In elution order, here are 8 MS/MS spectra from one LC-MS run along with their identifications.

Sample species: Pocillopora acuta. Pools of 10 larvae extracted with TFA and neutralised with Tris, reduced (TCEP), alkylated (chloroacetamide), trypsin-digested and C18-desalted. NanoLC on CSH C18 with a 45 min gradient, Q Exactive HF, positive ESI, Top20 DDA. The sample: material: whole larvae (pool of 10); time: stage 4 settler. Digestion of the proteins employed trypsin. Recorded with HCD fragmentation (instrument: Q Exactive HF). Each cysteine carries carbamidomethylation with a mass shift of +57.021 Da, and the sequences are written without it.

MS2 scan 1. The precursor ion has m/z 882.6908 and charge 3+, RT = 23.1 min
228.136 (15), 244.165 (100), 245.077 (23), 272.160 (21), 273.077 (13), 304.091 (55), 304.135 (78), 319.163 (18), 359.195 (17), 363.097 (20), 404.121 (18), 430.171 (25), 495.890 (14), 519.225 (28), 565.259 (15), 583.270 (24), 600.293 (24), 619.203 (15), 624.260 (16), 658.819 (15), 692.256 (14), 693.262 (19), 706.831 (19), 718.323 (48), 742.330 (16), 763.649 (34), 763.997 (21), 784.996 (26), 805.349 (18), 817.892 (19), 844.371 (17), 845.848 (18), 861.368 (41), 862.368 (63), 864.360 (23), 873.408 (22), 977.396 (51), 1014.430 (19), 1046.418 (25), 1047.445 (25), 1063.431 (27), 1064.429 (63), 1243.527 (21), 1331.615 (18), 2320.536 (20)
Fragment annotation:
244.165: y2
359.195: y3
519.225: y4
718.323: y6
805.349: y7
862.368: y8
977.396: y9
1064.429: y10
228.136: b2
600.293: b6
861.368: b8
1063.431: b10
844.371: y8-H2O
583.270: b6-NH3
1046.418: b10-NH3
245.077: int(DE)
272.160: int(GLT)
363.097: int(CSD)
404.121: int(QCD)
Top hit: LNSDGLTCSDIDECSDGSAQCDPK at M+2 [99%]
Molecular formula: C101H162N30O47S3
Share of listed intensity explained: 52%
Observed mass: 2645.051 Da (M+2 peak)

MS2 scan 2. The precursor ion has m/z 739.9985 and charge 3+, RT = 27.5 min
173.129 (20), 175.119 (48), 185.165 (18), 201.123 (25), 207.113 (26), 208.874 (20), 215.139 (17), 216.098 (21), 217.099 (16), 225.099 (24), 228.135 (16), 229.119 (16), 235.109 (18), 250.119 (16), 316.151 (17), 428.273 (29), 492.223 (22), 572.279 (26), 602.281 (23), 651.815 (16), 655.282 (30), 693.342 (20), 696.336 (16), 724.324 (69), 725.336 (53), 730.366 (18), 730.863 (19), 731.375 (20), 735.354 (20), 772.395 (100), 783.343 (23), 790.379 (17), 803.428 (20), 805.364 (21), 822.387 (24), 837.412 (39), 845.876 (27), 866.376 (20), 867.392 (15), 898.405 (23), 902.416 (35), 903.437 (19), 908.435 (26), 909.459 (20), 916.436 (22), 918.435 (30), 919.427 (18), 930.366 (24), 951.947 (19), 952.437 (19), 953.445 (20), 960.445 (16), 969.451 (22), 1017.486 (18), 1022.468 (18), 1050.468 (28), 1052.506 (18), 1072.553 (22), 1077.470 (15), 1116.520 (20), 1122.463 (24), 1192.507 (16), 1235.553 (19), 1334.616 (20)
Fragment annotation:
492.223: y4
655.282: y5
783.343: y6
930.366: y7
1077.470: y8
225.099: b2
724.324: b7
837.412: b8
908.435: b9
1052.506: b11
201.123: y2-NH3
866.376: y16-H2O(2+)
216.098: int(ASG)
Top hit: SHELEGALASGSFM[+15.9949]QYCNAK at M+2 [99%]
Molecular formula: C93H142N26O33S2
Share of listed intensity explained: 23%
Observed mass: 2216.974 Da (M+2 peak)

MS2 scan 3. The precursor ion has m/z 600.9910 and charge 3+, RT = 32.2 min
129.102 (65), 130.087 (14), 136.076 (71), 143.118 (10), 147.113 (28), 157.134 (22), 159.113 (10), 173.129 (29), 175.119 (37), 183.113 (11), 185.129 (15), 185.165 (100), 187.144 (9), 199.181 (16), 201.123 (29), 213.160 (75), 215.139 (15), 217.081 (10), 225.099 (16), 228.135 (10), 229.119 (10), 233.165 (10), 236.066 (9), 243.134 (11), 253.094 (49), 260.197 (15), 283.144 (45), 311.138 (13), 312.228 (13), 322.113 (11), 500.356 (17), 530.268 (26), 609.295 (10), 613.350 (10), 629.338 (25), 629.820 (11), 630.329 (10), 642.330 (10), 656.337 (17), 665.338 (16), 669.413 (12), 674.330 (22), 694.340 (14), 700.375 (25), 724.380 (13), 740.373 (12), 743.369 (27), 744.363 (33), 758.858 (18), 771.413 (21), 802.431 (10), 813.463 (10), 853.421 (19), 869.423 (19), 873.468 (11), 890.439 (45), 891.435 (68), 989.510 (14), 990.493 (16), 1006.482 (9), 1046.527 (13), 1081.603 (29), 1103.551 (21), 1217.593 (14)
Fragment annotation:
147.113: y1
260.197: y2
656.337: y6
743.369: y7
890.439: y8
989.510: y9
1046.527: y10
1103.551: y11
1217.593: y12
609.295: y12(2+)
213.160: b2
312.228: b3
129.102: y1-H2O
130.087: y1-NH3
185.165: a2
891.435: y8+i
Top hit: VIVLSANGGVFSSGHDLK at M+1 [98%]
Molecular formula: C80H130N22O25
Share of listed intensity explained: 38%
Observed mass: 1799.951 Da (M+1 peak)

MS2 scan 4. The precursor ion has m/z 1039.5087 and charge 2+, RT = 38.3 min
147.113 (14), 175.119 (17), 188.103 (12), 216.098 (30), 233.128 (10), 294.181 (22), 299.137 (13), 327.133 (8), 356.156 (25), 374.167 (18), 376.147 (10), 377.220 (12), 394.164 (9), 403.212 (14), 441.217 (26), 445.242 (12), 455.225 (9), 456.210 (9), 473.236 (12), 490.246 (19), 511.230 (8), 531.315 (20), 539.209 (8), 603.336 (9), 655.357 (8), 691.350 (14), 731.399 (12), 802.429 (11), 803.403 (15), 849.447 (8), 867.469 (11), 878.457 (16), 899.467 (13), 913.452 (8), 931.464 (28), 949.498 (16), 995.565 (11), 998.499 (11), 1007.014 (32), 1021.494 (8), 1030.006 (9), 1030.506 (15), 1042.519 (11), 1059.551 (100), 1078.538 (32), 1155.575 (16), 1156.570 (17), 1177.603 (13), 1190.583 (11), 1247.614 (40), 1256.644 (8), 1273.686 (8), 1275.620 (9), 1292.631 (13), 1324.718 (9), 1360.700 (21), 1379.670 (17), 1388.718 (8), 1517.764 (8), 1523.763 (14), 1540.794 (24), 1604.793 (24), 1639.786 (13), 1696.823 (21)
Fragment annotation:
147.113: y1
294.181: y2
441.217: y3
655.357: y5
802.429: y6
931.464: y7
1059.551: y8
1273.686: y10
1388.718: y11
1517.764: y12
1604.793: y13
216.098: b2
374.167: b4
473.236: b5
1275.620: b12
377.220: y3-CH4SO
913.452: y7-H2O
1042.519: y8-NH3
1256.644: y10-NH3
1324.718: y11-CH4SO
1540.794: y13-CH4SO
299.137: b3-H2O
356.156: b4-H2O
455.225: b5-H2O
456.210: b5-NH3
188.103: a2
445.242: a5
1247.614: a12
1007.014: parent-CH4SO(2+)
1030.006: parent-H2O(2+)
1030.506: parent-NH3(2+)
Top hit: NTTGVSEDTLKEFTIM[+15.9949]FK at M+1 [99%]
Molecular formula: C91H145N21O32S
Share of listed intensity explained: 56%
Observed mass: 2077.003 Da (M+1 peak)

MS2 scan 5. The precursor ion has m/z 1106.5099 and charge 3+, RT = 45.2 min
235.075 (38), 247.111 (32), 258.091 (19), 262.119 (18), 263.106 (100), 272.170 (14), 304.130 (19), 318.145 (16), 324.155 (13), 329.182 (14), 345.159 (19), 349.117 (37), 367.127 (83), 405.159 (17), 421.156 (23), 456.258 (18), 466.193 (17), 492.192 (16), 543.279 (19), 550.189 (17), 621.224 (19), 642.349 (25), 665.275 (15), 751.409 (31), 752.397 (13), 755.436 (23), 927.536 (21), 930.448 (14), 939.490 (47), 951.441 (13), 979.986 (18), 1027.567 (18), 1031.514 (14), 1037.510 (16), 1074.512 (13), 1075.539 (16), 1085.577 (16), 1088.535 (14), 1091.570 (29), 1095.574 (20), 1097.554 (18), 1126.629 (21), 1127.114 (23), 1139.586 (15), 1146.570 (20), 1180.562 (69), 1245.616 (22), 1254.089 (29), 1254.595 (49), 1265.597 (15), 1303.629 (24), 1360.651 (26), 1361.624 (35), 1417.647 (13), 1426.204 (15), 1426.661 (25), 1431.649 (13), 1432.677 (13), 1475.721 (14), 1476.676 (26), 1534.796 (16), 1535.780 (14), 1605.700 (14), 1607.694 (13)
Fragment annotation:
367.127: y3
466.193: y4
329.182: b3
543.279: b5
642.349: b6
755.436: b7
1146.570: b10
1245.616: b11
930.448: b17(2+)
979.986: b18(2+)
1180.562: b22(2+)
1254.089: b23(2+)
1303.629: b24(2+)
1360.651: b25(2+)
1475.721: b27(2+)
349.117: y3-H2O
1417.647: b26-NH3(2+)
345.159: int(VNM)
1254.595: b23(2+)+i
Top hit: AKEVDVLFEDVGEHAGYVNTADFVNMVM[+15.9949]SN at M+1 [85%]
Molecular formula: C144H218N36O50S2
Share of listed intensity explained: 36%
Observed mass: 3316.508 Da (M+1 peak)

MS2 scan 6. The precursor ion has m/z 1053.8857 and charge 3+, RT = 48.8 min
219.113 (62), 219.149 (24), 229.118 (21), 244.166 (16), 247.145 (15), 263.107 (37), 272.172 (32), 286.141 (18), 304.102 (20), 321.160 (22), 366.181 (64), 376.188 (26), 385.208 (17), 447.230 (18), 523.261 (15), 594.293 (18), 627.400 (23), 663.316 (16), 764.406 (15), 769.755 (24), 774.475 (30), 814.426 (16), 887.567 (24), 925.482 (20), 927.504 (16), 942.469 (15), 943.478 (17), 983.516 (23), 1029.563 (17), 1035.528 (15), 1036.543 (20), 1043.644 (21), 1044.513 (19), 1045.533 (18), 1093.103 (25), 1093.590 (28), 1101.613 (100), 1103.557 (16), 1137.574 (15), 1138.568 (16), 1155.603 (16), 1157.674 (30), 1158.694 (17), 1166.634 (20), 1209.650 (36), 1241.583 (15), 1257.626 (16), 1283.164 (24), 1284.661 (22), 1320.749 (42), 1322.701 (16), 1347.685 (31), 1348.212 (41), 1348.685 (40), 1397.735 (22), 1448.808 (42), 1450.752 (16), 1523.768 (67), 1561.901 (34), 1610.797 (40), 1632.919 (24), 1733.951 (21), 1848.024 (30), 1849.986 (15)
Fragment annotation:
627.400: y6
774.475: y7
887.567: y8
1043.644: y10
1157.674: y11
1320.749: y12
1448.808: y13
1561.901: y14
1632.919: y15
1733.951: y16
1848.024: y17
1101.613: y21(2+)
1209.650: y23(2+)
1283.164: y24(2+)
1347.685: y25(2+)
219.113: b2
366.181: b3
594.293: b5
1093.103: y21-NH3(2+)
376.188: int(FVE)
447.230: int(AFVE)
523.261: int(FVEF)
Top hit: FAFVEFSEPSAVNTALQYNGVIFGGRPLK at M+1 [99%]
Molecular formula: C148H220N36O41
Share of listed intensity explained: 45%
Observed mass: 3158.635 Da (M+1 peak)

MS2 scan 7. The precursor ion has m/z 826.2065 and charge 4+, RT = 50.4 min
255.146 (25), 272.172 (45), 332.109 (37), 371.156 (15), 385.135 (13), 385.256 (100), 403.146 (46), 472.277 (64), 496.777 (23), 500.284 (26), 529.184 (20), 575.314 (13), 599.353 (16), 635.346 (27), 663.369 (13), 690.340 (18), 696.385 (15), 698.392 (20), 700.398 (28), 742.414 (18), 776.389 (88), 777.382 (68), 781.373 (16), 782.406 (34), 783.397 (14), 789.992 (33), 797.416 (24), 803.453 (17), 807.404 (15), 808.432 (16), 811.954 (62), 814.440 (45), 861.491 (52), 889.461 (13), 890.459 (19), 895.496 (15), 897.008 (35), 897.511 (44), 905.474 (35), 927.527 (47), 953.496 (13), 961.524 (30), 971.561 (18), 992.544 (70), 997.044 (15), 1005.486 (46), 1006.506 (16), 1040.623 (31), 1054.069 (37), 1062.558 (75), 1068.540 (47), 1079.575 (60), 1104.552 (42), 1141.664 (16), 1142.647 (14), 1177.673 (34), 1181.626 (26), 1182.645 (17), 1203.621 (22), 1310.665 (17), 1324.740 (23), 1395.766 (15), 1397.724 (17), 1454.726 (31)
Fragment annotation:
472.277: y4
635.346: y5
782.406: y6
895.496: y7
992.544: y8
496.777: y8(2+)
1079.575: y9
1062.558: y29(3+)
272.172: b5(2+)
971.561: b9
1141.664: b11
789.992: b15(2+)
997.044: b19(2+)
1054.069: b20(2+)
1006.506: y18-H2O(2+)
Top hit: LGKPFSILDGLKPVLPSDDNISPLFYPVEK at M+3 [90%]
Molecular formula: C156H244N34O44
Share of listed intensity explained: 27%
Observed mass: 3300.797 Da (M+3 peak)

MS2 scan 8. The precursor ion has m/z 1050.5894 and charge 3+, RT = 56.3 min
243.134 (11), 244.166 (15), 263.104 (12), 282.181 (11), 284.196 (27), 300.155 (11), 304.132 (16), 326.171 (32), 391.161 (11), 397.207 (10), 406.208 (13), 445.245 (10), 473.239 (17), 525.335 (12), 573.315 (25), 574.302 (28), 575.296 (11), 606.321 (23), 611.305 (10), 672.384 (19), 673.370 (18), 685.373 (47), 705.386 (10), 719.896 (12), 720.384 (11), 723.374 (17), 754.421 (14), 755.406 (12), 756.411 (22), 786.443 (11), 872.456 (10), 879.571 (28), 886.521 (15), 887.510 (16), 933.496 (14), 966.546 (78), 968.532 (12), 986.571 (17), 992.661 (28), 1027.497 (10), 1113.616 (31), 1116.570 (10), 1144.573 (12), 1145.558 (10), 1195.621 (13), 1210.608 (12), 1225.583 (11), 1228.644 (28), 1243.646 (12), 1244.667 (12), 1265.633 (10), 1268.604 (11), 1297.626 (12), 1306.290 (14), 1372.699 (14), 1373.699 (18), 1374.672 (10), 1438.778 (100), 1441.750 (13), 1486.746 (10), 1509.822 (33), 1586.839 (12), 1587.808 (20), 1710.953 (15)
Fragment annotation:
244.166: y2
685.373: y7
756.411: y8
966.546: y10
1113.616: y11
1228.644: y12
1438.778: y14
719.896: y14(2+)
1509.822: y15
755.406: y15(2+)
879.571: b9
992.661: b10
525.335: b11(2+)
606.321: y12-NH3(2+)
263.104: int(DF)
282.181: int(PLA)
284.196: int(IIG)
326.171: int(PID)
391.161: int(GFAD)
397.207: int(APID)
473.239: int(PIDF)
Top hit: LGVKPLASIIGFADASVAPIDFPIAPAAAMPK at M+1 [90%]
Molecular formula: C148H238N34O39S
Share of listed intensity explained: 50%
Observed mass: 3148.746 Da (M+1 peak)